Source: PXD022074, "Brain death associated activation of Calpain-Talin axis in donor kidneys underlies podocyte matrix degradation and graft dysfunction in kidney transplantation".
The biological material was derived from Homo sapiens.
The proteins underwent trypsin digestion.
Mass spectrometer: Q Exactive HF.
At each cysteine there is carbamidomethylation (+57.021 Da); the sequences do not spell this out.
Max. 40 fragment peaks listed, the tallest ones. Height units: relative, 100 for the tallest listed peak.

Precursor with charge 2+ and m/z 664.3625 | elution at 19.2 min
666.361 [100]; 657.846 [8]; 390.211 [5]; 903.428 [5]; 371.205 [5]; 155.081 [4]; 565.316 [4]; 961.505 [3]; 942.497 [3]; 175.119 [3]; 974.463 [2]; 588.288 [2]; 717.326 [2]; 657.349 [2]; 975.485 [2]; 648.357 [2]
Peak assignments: nothing assigned
Candidate sequences: no confident match